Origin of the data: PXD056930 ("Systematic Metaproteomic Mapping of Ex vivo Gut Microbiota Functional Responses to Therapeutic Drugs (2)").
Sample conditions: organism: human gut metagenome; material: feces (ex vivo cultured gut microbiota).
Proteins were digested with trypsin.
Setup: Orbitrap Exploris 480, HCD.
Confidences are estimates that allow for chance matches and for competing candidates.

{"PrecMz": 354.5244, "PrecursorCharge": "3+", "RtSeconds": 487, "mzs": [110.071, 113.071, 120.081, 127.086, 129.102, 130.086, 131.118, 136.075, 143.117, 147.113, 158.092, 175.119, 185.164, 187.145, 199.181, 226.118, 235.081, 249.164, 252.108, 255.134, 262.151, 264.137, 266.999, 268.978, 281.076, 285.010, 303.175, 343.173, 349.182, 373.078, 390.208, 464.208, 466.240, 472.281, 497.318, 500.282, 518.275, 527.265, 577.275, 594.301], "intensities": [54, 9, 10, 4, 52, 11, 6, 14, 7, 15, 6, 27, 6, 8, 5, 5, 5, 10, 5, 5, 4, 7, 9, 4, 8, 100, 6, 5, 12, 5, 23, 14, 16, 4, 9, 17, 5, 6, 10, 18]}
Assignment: NHGLLHSGAR
Chance of being right: 0.99
Mods: none
Theoretical neutral mass: 1060.5526 Da
Mass error: -1.2 ppm
Share of listed intensity explained: 27%
Cleavages seen: 5 of 9
Measured neutral mass: 1060.551 Da
Residues the ladder does not order: N1-H2, G3-L5, G8-A9
Interpreted peaks: 110.07 [H immonium]; 158.09 [y1-NH3]; 175.12 [y1]; 235.08 [b2-NH3]; 252.11 [b2]; 255.13 [y5-H2O++]; 264.14 [y5++]; 303.18 [y3]; 390.21 [y4]; 518.28 [b5-NH3]; 527.27 [y5]